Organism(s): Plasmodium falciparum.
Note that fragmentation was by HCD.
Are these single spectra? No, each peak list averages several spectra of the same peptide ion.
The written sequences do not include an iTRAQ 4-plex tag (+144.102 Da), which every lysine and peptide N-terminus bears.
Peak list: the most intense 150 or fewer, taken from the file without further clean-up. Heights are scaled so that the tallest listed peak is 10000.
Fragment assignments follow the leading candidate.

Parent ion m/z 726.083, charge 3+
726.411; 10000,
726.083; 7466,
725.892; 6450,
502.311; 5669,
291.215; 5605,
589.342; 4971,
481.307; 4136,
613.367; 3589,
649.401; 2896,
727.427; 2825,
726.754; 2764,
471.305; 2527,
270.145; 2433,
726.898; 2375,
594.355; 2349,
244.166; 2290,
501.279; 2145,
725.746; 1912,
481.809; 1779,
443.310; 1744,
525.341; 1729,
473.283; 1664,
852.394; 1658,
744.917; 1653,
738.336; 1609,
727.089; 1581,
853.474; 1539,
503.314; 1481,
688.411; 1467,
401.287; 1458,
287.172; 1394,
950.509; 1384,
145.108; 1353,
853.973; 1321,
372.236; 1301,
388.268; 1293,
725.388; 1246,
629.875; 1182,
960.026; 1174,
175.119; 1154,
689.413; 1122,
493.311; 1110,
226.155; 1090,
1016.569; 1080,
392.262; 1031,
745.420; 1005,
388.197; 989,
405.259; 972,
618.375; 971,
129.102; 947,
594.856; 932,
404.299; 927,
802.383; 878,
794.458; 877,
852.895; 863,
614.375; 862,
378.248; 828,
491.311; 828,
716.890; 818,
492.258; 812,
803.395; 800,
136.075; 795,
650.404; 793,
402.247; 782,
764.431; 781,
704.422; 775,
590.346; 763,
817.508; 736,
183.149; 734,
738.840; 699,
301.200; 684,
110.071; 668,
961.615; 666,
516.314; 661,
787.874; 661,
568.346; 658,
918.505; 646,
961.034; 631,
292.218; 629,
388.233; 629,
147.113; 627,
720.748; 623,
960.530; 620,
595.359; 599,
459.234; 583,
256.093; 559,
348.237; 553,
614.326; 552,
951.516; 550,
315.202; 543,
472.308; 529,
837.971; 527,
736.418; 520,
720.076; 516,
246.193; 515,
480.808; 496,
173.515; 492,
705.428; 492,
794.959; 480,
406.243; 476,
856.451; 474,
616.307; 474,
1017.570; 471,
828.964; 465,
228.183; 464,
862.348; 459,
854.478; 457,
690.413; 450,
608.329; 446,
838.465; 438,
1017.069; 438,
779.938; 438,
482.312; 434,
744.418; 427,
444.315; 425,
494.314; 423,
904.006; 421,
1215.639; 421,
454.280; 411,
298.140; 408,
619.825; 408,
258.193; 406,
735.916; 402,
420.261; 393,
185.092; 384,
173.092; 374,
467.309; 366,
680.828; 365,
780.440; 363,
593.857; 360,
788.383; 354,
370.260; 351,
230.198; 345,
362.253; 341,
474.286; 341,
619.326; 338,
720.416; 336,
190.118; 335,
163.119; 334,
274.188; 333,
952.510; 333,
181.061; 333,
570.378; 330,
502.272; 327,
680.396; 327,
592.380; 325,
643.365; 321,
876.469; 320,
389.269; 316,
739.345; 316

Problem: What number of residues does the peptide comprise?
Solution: Residue count: 16.

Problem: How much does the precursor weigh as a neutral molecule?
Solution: Computed: 2175.227 Da. Method: (m/z − 1.00728) × 3.

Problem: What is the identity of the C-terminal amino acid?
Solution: Lysine (K).

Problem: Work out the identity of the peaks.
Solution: 291.215 y1 +K, 405.259 y2 +N, 502.311 y3 +P, 589.342 y4 +S, 688.411 y5 +V, 918.505 y7 +TE, 1215.639 y10 +PEA, 608.329 y10++, 744.418 y11++ +K, 779.938 y12++ +A, 853.474 y13++ +F, 960.026 y15++ +NV, 258.193 b1 +L, 372.236 b2 +N, 471.305 b3 +V, 618.375 b4 +F, 961.615 b6 +AK, 481.307 b6++, 594.355 b8++ +PE, 629.875 b9++ +A, 680.396 b10++ +T, 744.917 b11++ +E, 794.458 b12++ +V, 837.971 b13++ +S, 274.188 y1-NH3, 388.233 y2-NH3, 454.280 b3-NH3, 735.916 b11-H2O++, 828.964 b13-H2O++, 230.198 a1, 443.310 a3, 720.076 p-H2O+++, 726.083 p+++, 173.092 internal AT, 185.092 internal SP, 298.140 internal PEA, 370.260 internal KP, 491.311 internal FAK, 145.108 tag ion, 292.218 y1 isotope, 444.315 a3 isotope, 472.308 b3 isotope, 481.809 b6++ isotope, 482.312 b6++ 2nd isotope, 503.314 y3 isotope, 590.346 y4 isotope, 594.856 b8++ isotope, 595.359 b8++ 2nd isotope, 689.413 y5 isotope, 690.413 y5 2nd isotope, 720.416 p-H2O+++ isotope, 720.748 p-H2O+++ 2nd isotope, 726.411 p+++ isotope, 726.754 p+++ 2nd isotope, 727.089 p+++ 3rd isotope, 736.418 b11-H2O++ isotope, 745.420 b11++ isotope, 780.440 y12++ isotope, 794.959 b12++ isotope, 838.465 b13++ isotope, 853.973 y13++ isotope, 854.478 y13++ 2nd isotope, 960.530 y15++ isotope, 961.034 y15++ 2nd isotope

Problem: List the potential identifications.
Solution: LNVFAKPEATEVSPNK [almost certain, 99%]

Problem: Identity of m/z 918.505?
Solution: m/z 918.505 corresponds to y7, i.e. the last 7 residues (TEVSPNK), charge 1+.

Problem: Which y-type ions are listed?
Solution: y1, y2, y3, y4, y5, y7, y10, y11, y12, y13 and y15.

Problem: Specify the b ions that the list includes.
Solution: b1, b2, b3, b4, b6, b8, b9, b10, b11, b12 and b13.